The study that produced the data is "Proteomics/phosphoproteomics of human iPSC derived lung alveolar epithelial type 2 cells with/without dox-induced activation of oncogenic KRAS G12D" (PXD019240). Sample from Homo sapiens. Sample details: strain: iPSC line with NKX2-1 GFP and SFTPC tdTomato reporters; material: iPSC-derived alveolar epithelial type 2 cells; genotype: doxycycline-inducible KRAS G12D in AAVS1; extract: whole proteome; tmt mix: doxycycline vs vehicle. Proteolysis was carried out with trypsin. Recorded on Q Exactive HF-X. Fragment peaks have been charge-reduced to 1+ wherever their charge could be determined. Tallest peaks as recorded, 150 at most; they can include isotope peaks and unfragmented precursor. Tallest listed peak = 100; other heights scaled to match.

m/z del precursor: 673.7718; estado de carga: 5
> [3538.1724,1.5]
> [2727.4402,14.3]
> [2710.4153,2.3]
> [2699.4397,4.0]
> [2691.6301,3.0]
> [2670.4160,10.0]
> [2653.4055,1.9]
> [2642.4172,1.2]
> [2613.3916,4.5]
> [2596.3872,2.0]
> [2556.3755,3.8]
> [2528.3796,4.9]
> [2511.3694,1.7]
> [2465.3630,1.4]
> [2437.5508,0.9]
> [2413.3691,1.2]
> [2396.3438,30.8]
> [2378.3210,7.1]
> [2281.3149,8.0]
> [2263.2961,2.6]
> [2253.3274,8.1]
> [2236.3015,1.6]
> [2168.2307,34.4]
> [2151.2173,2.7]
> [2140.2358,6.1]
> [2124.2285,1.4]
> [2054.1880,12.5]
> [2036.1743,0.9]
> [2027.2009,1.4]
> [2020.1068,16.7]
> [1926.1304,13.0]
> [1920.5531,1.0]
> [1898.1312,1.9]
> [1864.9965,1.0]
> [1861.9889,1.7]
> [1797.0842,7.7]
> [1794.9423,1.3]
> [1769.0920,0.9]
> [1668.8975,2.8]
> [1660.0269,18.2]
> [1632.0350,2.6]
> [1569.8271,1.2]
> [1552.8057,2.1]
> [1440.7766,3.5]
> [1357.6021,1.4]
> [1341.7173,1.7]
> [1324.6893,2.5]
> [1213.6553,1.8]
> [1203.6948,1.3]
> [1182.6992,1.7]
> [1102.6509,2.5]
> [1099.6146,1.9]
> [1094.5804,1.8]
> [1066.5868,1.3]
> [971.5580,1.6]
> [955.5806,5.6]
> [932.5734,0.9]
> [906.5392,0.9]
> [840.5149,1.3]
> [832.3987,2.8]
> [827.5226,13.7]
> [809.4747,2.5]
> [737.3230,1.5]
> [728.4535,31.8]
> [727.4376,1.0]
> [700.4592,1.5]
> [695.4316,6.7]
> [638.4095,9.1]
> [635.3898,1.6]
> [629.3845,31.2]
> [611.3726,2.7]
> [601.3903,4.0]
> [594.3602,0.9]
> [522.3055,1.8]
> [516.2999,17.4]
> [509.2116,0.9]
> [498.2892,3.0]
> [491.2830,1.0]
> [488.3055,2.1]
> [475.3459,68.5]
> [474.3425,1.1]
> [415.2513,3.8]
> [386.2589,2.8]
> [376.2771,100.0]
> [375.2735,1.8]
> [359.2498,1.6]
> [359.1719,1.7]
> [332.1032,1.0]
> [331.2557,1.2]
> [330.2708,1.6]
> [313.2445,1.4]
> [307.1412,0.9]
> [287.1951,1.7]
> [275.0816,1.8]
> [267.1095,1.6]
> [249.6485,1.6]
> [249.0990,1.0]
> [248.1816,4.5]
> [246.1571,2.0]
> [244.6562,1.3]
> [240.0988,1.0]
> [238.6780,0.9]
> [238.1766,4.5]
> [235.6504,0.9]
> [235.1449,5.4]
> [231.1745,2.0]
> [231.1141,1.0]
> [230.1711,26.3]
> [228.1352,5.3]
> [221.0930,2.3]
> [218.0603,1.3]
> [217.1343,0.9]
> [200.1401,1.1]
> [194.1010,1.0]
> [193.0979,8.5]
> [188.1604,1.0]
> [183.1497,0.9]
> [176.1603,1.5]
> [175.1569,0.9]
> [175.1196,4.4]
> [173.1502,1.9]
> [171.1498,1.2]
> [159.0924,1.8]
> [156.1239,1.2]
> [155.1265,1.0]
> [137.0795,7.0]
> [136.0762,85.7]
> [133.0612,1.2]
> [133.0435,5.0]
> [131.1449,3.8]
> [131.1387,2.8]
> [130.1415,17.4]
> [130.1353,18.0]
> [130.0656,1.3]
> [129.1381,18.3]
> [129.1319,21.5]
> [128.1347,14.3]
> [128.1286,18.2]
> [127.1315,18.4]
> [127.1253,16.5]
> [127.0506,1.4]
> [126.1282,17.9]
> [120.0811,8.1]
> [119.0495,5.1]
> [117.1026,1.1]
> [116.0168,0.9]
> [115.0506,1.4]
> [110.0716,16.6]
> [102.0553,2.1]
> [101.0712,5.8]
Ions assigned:
  101.07 immonium Q
  102.06 immonium E
  110.07 immonium H
  115.05 GG internal
  120.08 immonium F
  126.13 tag reporter
  127.13 tag reporter
  127.13 tag reporter
  128.13 tag reporter
  128.13 tag reporter
  129.13 tag reporter
  129.14 tag reporter
  130.14 tag reporter
  130.14 tag reporter
  131.14 tag reporter
  131.14 tag reporter
  133.04 immonium C(cam)
  136.08 immonium Y
  137.08 immonium Y M+1
  193.10 GY-CO internal
  194.10 GY-CO internal M+1
  200.14 VQ-CO internal
  218.06 C[Carbamidomethyl]G internal
  221.09 GY internal
  228.14 VQ internal
  230.17 intact tag
  231.17 intact tag M+1
  238.18 y2++
  238.68 y2++ M+1
  249.10 HE-H2O internal
  267.11 HE internal
  275.08 C[Carbamidomethyl]GG internal
  287.20 b1
  332.10 C[Carbamidomethyl]GGG internal
  359.25 y1-NH3
  376.28 y1
  415.25 b2
  475.35 y2
  488.31 a3
  498.29 b3-H2O
  509.21 HEQN internal
  516.30 b3
  601.39 a4
  611.37 b4-H2O
  629.38 b4
  638.41 y3
  695.43 y4
  700.46 a5
  728.45 b5
  809.47 y6
  827.52 b6
  955.58 b7
  1102.65 b8
  1203.69 b9
  1632.04 a11
  1660.03 b11
  1769.09 a12
  1797.08 b12
  1898.13 a13
  1926.13 b13
  2036.17 b14-H2O
  2054.19 b14
  2140.24 a15
  2151.22 b15-NH3
  2168.23 b15
  2253.33 a16
  2263.30 b16-H2O
  2281.31 b16
  2378.32 b17-H2O
  2396.34 b17
  2528.38 a18
  2556.38 b18
  2596.39 b19-NH3
  2613.39 b19
  2642.42 a20
  2653.41 b20-NH3
  2670.42 b20
  2699.44 a21
  2710.42 b21-NH3
  2727.44 b21
Candidate sequences:
1. [TMT6plex]-GQTLVVQFTVK[TMT6plex]HEQNIDC[Carbamidomethyl]GGGYVK[TMT6plex] - 99%
Formula: C141[13C]12H245N36[15N]3O43S
Theoretical neutral mass: 3363.8218 Da
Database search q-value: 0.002
Protein match: Calreticulin (CALR, P27797)
Taxon: Homo sapiens
Stretches of unproven order: V10-K11